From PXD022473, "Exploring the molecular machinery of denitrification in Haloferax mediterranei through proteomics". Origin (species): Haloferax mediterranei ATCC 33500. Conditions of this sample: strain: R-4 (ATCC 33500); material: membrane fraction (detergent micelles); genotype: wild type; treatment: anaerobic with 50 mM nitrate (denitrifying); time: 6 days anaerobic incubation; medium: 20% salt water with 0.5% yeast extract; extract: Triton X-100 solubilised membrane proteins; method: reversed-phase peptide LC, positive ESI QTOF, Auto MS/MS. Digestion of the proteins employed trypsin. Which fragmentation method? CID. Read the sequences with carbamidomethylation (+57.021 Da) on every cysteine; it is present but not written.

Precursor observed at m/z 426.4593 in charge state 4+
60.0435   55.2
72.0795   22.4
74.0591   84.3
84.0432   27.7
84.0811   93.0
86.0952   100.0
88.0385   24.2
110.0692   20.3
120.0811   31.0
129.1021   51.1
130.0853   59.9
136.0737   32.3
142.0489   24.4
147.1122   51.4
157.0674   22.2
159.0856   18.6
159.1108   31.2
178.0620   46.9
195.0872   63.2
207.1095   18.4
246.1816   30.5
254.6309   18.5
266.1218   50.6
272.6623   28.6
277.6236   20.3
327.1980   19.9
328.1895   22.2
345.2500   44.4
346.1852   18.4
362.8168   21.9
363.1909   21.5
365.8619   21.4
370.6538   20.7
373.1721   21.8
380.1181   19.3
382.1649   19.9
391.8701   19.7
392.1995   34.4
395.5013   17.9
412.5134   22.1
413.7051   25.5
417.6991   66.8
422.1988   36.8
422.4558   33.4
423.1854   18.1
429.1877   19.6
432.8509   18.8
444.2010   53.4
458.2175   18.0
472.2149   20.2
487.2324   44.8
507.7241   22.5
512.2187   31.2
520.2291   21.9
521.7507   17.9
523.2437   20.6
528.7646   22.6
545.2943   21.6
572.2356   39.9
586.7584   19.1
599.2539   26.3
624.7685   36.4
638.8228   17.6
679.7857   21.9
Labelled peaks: S immonium 60.0435; V immonium 72.0795; y1++ 74.0591; Q-NH3 immonium 84.0432; K-NH3 immonium 84.0811; L/I immonium 86.0952; H immonium 110.0692; F immonium 120.0811; y1-H2O 129.1021; y1-NH3 130.0853; Y immonium 136.0737; y1 147.1122; b2 195.0872; y2 246.1816; b3 266.1218; y3 345.2500; y7++ 413.7051; p-NH3++++ 422.1988; int AYTS 423.1854; b4 429.1877; y8++ 487.2324; b5-H2O 512.2187; b10++ 572.2356; b6-H2O 599.2539; b12++ 679.7857
Top candidate: GHAYTSLFIDSQVVK, carrying a calcium ion in place of two protons (+37.947 Da) at an undetermined site (90%)
Protein's organism: Haloferax mediterranei